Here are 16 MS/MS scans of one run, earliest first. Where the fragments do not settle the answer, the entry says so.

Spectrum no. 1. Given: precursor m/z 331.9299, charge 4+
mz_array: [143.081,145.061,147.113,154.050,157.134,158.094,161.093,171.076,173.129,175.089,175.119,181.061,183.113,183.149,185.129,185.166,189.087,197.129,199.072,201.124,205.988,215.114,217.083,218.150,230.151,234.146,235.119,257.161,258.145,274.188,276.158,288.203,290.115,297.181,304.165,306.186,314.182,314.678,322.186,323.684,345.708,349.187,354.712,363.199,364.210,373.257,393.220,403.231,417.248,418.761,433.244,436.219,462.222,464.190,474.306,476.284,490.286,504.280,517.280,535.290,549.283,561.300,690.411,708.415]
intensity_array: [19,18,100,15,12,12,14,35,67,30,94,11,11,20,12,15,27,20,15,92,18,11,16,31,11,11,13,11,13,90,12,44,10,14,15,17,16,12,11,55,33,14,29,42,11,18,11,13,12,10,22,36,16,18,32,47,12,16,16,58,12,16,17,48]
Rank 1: ESGNTKPHTVVR (prob. 75%)
Peaks accounted for: {"y1": 175.119, "y2": 274.188, "y3": 373.257, "y4": 474.306, "y5^2+": 306.186, "y6": 708.415, "y6^2+": 354.712, "y7^2+": 418.761, "b2": 217.083, "y1-17": 158.094, "y2-17": 257.161, "y5-18^2+": 297.181, "y6-18": 690.411, "y6-18^2+": 345.708, "b2-18": 199.072, "a2": 189.087}

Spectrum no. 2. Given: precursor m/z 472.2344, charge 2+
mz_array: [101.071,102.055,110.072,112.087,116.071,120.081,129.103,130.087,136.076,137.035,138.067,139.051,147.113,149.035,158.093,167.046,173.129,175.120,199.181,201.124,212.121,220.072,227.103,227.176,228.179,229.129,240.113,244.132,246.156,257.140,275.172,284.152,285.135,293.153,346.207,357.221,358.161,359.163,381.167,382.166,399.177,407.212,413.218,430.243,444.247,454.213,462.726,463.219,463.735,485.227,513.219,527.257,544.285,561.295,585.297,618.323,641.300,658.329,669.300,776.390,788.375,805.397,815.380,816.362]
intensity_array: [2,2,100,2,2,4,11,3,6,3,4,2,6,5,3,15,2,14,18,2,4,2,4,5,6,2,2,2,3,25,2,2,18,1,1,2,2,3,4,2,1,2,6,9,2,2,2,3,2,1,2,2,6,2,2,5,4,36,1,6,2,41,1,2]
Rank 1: HFNNPSAR as its M+1 isotope (prob. 99%)
Elemental formula: C40H59N15O12
Intensity explained: 66%
Bond coverage: 6 of 7
Stretches of unproven order: P5-S6
Peaks accounted for: {"y1": 175.120, "y2": 246.156, "y4": 430.243, "y5": 544.285, "y6": 658.329, "y7": 805.397, "b2": 285.135, "b3": 399.177, "b4": 513.219, "y1-17": 158.093, "y2-17": 229.129, "y4-17": 413.218, "y5-17": 527.257, "y6-17": 641.300, "y7-17": 788.375, "b3-18": 381.167, "a2": 257.140, "a4": 485.227, "precursor-18^2+": 462.726, "precursor-17^2+": 463.219, "immonium H": 110.072, "immonium R-17": 112.087, "immonium F": 120.081}

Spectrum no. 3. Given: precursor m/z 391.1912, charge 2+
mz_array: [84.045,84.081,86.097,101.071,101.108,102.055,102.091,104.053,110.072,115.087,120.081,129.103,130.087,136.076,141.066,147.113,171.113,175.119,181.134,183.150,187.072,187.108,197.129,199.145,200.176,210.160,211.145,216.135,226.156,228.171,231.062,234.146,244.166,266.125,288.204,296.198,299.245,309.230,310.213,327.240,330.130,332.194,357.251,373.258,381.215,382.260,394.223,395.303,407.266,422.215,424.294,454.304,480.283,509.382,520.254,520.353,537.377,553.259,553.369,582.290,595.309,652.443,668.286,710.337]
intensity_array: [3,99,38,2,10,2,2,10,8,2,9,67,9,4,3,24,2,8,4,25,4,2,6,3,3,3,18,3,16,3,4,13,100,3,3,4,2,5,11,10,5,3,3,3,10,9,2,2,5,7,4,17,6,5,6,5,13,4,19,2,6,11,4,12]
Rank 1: AN[Deamidated]DVFSK (prob. 90%)
Elemental formula: C34H52N8O13
Intensity explained: 38%
Bond coverage: 6 of 6
Stretches of unproven order: none
Peaks accounted for: {"y1": 147.113, "y2": 234.146, "y3": 381.215, "y4": 480.283, "y5": 595.309, "y6": 710.337, "b2": 187.072, "y1-18": 129.103, "y1-17": 130.087, "y2-18": 216.135, "immonium K-17": 84.081, "immonium K": 101.108, "immonium F": 120.081}

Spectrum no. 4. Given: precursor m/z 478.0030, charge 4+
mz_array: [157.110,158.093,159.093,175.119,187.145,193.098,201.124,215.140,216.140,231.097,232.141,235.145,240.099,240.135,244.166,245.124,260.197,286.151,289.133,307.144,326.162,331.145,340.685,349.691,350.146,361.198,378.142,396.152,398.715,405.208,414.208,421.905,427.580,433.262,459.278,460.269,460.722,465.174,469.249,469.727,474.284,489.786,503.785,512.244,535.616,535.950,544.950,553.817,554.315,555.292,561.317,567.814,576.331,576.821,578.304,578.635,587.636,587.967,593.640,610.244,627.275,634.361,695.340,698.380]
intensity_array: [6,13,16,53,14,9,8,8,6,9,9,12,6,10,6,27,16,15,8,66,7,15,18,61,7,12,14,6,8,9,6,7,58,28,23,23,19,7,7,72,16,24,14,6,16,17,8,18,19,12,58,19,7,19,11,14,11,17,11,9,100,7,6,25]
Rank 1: no reliable match

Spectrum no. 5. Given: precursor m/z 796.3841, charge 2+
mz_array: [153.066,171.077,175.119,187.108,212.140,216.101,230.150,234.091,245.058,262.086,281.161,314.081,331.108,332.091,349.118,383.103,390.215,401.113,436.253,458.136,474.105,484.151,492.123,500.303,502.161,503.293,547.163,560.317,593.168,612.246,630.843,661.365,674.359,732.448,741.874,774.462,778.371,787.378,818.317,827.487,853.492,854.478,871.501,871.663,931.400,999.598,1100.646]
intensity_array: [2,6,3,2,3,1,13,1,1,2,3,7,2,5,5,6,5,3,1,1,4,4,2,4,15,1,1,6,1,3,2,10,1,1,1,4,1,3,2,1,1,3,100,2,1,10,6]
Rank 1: C[Pyro-carbamidomethyl]TSC[Carbamidomethyl]TKPITGIGGTR (prob. 75%)
Peaks accounted for: {"y1": 175.119, "y4": 390.215, "y5": 503.293, "y6": 560.317, "y7": 661.365, "y9": 871.501, "y9^2+": 436.253, "y10": 999.598, "y10^2+": 500.303, "y11": 1100.646, "y12^2+": 630.843, "y13^2+": 674.359, "b2": 245.058, "b3": 332.091, "b4": 492.123, "b5": 593.168, "b7": 818.317, "b8": 931.400, "y9-18": 853.492, "y9-17": 854.478, "b3-18": 314.081, "precursor-18^2+": 787.378, "internal TK-18": 212.140, "internal TK": 230.150, "internal C[Carbamidomethyl]T-28": 234.091, "internal C[Carbamidomethyl]T": 262.086, "internal TSC[Carbamidomethyl]-18": 331.108, "internal TSC[Carbamidomethyl]": 349.118}

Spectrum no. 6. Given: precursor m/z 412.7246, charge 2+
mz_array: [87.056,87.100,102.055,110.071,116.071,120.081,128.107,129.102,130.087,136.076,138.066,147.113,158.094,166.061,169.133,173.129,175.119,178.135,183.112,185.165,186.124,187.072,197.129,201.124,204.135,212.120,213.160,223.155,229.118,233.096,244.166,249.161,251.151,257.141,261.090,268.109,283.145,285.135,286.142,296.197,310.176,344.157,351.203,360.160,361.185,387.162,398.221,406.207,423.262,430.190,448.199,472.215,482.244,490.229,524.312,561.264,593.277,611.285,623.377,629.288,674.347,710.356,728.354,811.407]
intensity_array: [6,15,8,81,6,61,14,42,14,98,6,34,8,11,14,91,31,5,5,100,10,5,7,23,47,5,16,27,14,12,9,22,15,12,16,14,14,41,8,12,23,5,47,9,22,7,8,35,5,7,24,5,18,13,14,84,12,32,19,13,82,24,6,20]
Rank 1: LVEMFGK as its M+1 isotope (prob. 99%)
Elemental formula: C38H62N8O10S
Intensity explained: 31%
Bond coverage: 6 of 6
Stretches of unproven order: none
Peaks accounted for: {"y1": 147.113, "y2": 204.135, "y3": 351.203, "y4": 482.244, "y5": 611.285, "y6": 710.356, "b2": 213.160, "y1-18": 129.102, "y1-17": 130.087, "y2-18": 186.124, "y5-18": 593.277, "a2": 185.165, "internal VEM": 360.160, "immonium E": 102.055, "immonium F": 120.081}

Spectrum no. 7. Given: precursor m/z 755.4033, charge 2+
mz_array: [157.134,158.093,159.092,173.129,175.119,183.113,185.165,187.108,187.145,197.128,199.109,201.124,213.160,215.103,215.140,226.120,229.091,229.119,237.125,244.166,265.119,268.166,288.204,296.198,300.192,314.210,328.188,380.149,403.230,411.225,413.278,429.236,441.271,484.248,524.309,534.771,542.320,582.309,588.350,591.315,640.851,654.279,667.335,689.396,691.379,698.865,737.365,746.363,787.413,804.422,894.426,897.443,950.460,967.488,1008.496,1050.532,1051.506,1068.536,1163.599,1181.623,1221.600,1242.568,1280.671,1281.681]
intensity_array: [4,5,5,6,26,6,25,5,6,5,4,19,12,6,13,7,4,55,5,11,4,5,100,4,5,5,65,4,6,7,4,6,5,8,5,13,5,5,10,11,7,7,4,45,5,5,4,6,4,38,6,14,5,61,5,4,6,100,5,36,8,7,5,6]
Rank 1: LDVLTYDTGKDLR as its M+1 isotope (prob. 99%)
Elemental formula: C66H109N17O23
Intensity explained: 85%
Bond coverage: 10 of 12
Stretches of unproven order: L1-D2, G9-K10
Peaks accounted for: {"y1": 175.119, "y2": 288.204, "y3": 403.230, "y5": 588.350, "y6": 689.396, "y7": 804.422, "y8": 967.488, "y8^2+": 484.248, "y9": 1068.536, "y9^2+": 534.771, "y10": 1181.623, "y10^2+": 591.315, "y11^2+": 640.851, "b2": 229.119, "b3": 328.188, "b4": 441.271, "b5": 542.320, "b11": 1221.600, "y1-17": 158.093, "y8-17": 950.460, "y9-18": 1050.532, "y9-17": 1051.506, "y10-18": 1163.599, "y10-18^2+": 582.309, "b5-18": 524.309, "a2": 201.124, "a3": 300.192, "a4": 413.278, "internal VL-28": 185.165, "internal DV-28": 187.108, "internal LT-28": 187.145, "internal LT-18": 197.128, "internal VL": 213.160, "internal DV": 215.103, "internal LT": 215.140, "internal TY-28": 237.125, "internal TY": 265.119, "internal VLT-18": 296.198, "internal VLT": 314.210, "internal TYD": 380.149, "internal DVLT": 429.236}

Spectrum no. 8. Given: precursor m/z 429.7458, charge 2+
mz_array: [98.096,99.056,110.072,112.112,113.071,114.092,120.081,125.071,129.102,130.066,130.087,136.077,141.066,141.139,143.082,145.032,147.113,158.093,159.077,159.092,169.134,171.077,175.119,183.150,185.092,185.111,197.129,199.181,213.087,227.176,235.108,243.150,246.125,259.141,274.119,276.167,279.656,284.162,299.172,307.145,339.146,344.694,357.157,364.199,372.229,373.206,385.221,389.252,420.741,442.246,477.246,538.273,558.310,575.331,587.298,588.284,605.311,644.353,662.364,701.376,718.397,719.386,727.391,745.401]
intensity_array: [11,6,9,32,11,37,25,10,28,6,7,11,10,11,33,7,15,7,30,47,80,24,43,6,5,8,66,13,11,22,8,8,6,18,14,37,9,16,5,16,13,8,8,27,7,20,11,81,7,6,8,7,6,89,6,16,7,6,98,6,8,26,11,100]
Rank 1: [Delta:H(2)C(2)]-LGSWITR (prob. 80%)
Peaks accounted for: {"y1": 175.119, "y2": 276.167, "y3": 389.252, "y4": 575.331, "y5": 662.364, "y6": 719.386, "b2": 197.129, "b3": 284.162, "y1-17": 158.093, "y2-17": 259.141, "y3-17": 372.229, "y4-17": 558.310, "y4-17^2+": 279.656, "y5-18": 644.353, "y6-18": 701.376, "a1": 112.112, "a2": 169.134, "precursor-18^2+": 420.741, "internal SW-28": 246.125, "internal SW": 274.119, "immonium W": 159.092}

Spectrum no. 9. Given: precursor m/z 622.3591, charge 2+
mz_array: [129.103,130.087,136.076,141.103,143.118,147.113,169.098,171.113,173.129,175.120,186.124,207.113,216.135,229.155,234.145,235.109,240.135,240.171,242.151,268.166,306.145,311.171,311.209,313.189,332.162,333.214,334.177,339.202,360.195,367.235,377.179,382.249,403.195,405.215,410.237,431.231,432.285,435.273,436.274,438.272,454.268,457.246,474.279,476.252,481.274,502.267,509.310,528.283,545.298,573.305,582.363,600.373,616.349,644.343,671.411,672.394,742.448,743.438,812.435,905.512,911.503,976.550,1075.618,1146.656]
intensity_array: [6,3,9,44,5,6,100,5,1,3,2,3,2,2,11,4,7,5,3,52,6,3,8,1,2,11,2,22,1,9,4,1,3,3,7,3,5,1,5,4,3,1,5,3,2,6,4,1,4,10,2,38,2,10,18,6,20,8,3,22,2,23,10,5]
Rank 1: PAVAYAAPAVVSK (prob. 99%)
Elemental formula: C58H94N14O16
Intensity explained: 87%
Bond coverage: 11 of 12
Stretches of unproven order: P8-A9
Peaks accounted for: {"y1": 147.113, "y2": 234.145, "y3": 333.214, "y4": 432.285, "y6": 600.373, "y7": 671.411, "y8": 742.448, "y9": 905.512, "y10": 976.550, "y11": 1075.618, "y12": 1146.656, "b2": 169.098, "b3": 268.166, "b4": 339.202, "b5": 502.267, "b6": 573.305, "b7": 644.343, "b9": 812.435, "b10": 911.503, "y1-18": 129.103, "y1-17": 130.087, "y2-18": 216.135, "y6-18": 582.363, "a2": 141.103, "a3": 240.171, "a4": 311.209, "a7": 616.349, "internal AV-28": 143.118, "internal AV": 171.113, "internal AY-28": 207.113, "internal AY": 235.109, "internal AAP": 240.135, "internal AVA": 242.151, "internal AYA": 306.145, "internal AAPA": 311.171, "internal VAY": 334.177, "internal PAVV": 367.235, "internal AVAY": 405.215, "internal PAVVS": 454.268, "immonium Y": 136.076}

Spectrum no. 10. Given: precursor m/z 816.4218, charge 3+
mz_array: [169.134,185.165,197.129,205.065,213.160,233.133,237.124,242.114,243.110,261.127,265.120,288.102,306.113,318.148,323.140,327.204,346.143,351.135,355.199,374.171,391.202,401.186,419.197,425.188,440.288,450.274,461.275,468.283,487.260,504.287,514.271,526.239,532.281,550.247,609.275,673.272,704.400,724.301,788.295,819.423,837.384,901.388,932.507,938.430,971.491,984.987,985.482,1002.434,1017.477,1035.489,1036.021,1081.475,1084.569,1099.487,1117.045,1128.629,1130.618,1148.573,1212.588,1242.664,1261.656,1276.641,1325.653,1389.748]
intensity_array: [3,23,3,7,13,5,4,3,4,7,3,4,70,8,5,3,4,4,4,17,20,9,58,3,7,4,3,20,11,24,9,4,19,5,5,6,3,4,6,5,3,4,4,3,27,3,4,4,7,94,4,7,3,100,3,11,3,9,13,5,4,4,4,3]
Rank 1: VLYTSDFETFNPVIDKDGKEK as its M+2 isotope (prob. 90%)
Elemental formula: C111H169N25O37
Intensity explained: 23%
Bond coverage: 10 of 20
Stretches of unproven order: V1-L2, S5-T9, P12-V13, K16-D17, G18-K21
Peaks accounted for: {"y4": 461.275, "y6": 704.400, "y7": 819.423, "y8": 932.507, "y10": 1128.629, "y11": 1242.664, "y12": 1389.748, "y17^2+": 984.987, "y18^2+": 1035.489, "y19^2+": 1117.045, "b2": 213.160, "a2": 185.165, "y17^2+ iso1": 985.482}

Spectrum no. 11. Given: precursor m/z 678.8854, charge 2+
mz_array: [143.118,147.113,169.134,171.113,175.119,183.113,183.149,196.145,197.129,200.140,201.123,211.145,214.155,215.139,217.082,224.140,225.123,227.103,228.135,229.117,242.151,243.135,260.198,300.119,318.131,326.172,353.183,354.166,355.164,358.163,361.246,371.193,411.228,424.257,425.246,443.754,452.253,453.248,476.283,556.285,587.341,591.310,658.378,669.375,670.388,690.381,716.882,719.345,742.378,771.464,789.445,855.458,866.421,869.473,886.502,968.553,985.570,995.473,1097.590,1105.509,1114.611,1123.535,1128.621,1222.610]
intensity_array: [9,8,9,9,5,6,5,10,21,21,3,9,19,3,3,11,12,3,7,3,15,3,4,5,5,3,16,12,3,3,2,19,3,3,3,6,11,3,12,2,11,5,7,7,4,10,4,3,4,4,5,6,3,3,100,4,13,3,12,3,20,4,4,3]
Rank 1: QLEVPVVDLTSR as its M+1 isotope (prob. 99%)
Elemental formula: C59H102N16O20
Intensity explained: 66%
Bond coverage: 8 of 11
Stretches of unproven order: Q1-L2, L9-S11
Peaks accounted for: {"y1": 175.119, "y4": 476.283, "y5": 591.310, "y6": 690.381, "y7": 789.445, "y8": 886.502, "y8^2+": 443.754, "y9": 985.570, "y10": 1114.611, "b2": 242.151, "b3": 371.193, "y8-17": 869.473, "y10-17": 1097.590, "b2-18": 224.140, "b2-17": 225.123, "b3-18": 353.183, "b3-17": 354.166, "b4-18": 452.253, "a2": 214.155, "precursor-18^2+": 669.375, "internal VP-28": 169.134, "internal VP": 197.129, "internal EV-28": 201.123, "internal LT": 215.139, "internal EV": 229.117, "internal LE": 243.135, "internal EVP": 326.172, "internal PVVD": 411.228}

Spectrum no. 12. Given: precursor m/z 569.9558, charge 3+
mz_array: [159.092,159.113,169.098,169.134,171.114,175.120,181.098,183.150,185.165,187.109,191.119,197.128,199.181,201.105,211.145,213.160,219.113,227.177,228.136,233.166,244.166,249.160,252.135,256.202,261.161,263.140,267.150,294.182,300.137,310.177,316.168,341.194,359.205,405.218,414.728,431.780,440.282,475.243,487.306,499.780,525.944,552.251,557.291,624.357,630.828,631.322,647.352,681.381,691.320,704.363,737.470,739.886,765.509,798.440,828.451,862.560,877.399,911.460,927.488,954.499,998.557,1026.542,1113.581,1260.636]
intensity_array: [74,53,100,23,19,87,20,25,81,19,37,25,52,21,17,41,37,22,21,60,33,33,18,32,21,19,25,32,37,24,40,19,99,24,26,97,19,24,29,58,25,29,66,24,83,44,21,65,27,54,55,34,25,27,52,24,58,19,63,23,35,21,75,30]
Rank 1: MPAFFN[Deamidated]GIFGHKPSR as its M+1 isotope (prob. 90%)
Elemental formula: C80H115N21O19S
Intensity explained: 38%
Bond coverage: 12 of 14
Stretches of unproven order: G7-I8, P13-S14
Peaks accounted for: {"y1": 175.120, "y3": 359.205, "y4": 487.306, "y5": 624.357, "y6": 681.381, "y6^2+": 341.194, "y7": 828.451, "y7^2+": 414.728, "y9": 998.557, "y9^2+": 499.780, "y10": 1113.581, "y10^2+": 557.291, "y11": 1260.636, "y11^2+": 630.828, "y12^2+": 704.363, "y13^2+": 739.886, "y14^3+": 525.944, "b3": 300.137, "a2": 201.105, "internal PAF": 316.168}

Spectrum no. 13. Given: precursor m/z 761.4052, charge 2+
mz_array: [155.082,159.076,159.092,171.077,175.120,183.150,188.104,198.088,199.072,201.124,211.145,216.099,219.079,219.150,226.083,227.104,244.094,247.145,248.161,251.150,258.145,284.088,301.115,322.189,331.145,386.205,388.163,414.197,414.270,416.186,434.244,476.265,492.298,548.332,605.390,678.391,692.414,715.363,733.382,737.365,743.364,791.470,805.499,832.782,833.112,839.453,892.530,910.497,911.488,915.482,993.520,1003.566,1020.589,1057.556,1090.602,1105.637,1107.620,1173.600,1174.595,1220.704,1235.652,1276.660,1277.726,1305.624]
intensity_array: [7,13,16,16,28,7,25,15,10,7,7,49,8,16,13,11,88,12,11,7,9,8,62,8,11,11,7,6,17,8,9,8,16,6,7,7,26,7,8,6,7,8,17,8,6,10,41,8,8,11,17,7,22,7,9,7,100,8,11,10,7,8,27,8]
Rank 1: NEGISQSLSLGLFR as its M+1 isotope (prob. 90%)
Elemental formula: C66H109N19O22
Intensity explained: 57%
Bond coverage: 10 of 13
Stretches of unproven order: N1-E2, S9-L10, G11-L12
Peaks accounted for: {"y1": 175.120, "y2": 322.189, "y4": 492.298, "y6": 692.414, "y7": 805.499, "y8": 892.530, "y9": 1020.589, "y10": 1107.620, "y11": 1220.704, "y12": 1277.726, "b2": 244.094, "b3": 301.115, "b4": 414.197, "y9-17": 1003.566, "y10-17": 1090.602, "b2-18": 226.083, "b3-17": 284.088, "a2": 216.099, "a4": 386.205, "internal IS": 201.124, "internal GIS": 258.145}

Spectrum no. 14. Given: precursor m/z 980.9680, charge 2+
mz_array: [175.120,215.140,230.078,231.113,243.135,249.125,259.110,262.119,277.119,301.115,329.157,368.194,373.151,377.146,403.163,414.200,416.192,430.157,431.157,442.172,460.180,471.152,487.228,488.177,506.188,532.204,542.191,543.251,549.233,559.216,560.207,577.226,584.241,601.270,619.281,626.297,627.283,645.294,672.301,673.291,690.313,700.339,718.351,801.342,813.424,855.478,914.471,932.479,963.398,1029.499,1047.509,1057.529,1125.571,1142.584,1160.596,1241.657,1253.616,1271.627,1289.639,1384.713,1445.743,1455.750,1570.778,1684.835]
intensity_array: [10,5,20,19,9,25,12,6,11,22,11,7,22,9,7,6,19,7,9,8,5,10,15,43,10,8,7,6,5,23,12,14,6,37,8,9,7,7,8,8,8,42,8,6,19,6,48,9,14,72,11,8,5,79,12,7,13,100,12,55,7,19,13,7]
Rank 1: unassigned

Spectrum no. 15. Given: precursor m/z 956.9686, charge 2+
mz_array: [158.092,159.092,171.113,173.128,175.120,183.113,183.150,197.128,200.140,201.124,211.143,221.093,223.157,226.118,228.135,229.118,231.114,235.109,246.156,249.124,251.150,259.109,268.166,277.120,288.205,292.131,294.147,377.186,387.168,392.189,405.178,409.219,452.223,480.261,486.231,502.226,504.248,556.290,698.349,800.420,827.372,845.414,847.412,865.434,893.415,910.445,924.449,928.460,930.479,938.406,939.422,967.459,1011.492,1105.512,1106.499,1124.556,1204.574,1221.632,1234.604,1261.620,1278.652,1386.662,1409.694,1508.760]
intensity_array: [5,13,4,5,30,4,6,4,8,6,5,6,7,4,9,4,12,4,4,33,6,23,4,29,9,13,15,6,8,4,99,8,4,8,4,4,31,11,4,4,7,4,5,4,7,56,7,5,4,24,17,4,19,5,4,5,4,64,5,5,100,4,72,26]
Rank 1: [Acetyl]-AYQVMGPLTPQEFYAR (prob. 80%)
Peaks accounted for: {"y1": 175.120, "y2": 246.156, "y3": 409.219, "y4": 556.290, "y7": 910.445, "y8": 1011.492, "y10": 1221.632, "y11": 1278.652, "y12": 1409.694, "y13": 1508.760, "b2": 277.120, "b3": 405.178, "b4": 504.248, "y1-17": 158.092, "y7-17": 893.415, "y11-17": 1261.620, "b2-18": 259.109, "b3-18": 387.168, "a2": 249.124, "a3": 377.186, "internal PL-28": 183.150, "internal QV-28": 200.140, "internal PL": 211.143, "internal PQ": 226.118, "internal QV": 228.135, "internal YA": 235.109, "internal GPL": 268.166, "internal YQ": 292.131}

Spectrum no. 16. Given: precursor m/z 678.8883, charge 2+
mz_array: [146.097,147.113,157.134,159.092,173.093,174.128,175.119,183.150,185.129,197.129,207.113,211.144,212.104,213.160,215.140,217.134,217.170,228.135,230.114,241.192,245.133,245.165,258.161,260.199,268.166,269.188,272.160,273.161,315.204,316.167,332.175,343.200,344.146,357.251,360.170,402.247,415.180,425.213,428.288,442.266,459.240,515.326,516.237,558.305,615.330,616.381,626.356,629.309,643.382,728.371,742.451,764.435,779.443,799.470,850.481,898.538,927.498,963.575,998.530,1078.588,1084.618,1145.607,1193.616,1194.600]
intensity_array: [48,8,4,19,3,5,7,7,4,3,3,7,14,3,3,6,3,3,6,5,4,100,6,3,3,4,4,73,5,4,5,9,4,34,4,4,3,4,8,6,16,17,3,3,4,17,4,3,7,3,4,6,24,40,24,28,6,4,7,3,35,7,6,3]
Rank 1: [Delta:H(2)C(2)]-VFWVGVQSAPIK (prob. 80%)
Peaks accounted for: {"y1": 147.113, "y2": 260.199, "y3": 357.251, "y4": 428.288, "y6": 643.382, "y7": 742.451, "y8": 799.470, "y9": 898.538, "y10": 1084.618, "b2": 273.161, "b3": 459.240, "b4": 558.305, "b5": 615.330, "y6-17": 626.356, "a2": 245.165, "internal PI-28": 183.150, "internal PI": 211.144, "internal VQ": 228.135, "immonium W": 159.092}

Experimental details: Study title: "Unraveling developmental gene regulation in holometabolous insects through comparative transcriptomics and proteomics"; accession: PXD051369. This sample is of Bombyx mori origin. Sample details: material: whole animal; time: pupa, day 3 post-pupation; stage: pupa. Enzyme: trypsin. Recorded with HCD fragmentation (instrument: Orbitrap Exploris 480).